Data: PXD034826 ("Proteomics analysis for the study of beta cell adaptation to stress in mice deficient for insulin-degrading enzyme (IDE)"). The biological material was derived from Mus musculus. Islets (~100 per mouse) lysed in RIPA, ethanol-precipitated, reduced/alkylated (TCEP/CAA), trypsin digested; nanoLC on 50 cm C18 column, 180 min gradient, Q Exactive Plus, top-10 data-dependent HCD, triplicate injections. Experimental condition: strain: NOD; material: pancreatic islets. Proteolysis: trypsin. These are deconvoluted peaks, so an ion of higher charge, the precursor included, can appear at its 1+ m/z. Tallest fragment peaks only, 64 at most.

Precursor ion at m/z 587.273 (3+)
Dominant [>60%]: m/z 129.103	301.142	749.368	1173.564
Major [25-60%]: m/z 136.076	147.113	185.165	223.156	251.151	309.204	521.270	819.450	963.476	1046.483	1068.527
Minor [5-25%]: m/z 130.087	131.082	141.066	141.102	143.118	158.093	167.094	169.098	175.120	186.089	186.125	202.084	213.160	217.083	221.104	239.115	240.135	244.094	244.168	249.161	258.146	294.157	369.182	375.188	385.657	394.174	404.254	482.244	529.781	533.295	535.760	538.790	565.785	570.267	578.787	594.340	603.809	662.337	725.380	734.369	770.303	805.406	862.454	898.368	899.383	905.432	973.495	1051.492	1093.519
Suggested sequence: SNGHTSADQLSEEKEK
Confidence: high
Mods: none | Molecular formula: C70H114N22O31 | Monoisotopic mass: 1758.8020 Da | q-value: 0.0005 | Protein match: Ras-related protein Rab-27A (Rab27a, Q9ERI2) | Residues: 201-216 | Residues whose order the peaks leave open: S1-N2, G3-D8, K14-E15
Peak identities:
* 147.113 = y1 +K
* 404.254 = y3 +KE
* 533.295 = y4 +E
* 662.337 = y5 +E
* 749.368 = y6 +S
* 375.188 = y6^2+
* 862.454 = y7 +L
* 202.084 = b2 +SN
* 770.303 = b8
* 385.657 = b8^2+
* 898.368 = b9 +Q
* 129.103 = y1-H2O
* 130.087 = y1-NH3
* 258.146 = y2-H2O
* 973.495 = y8-NH3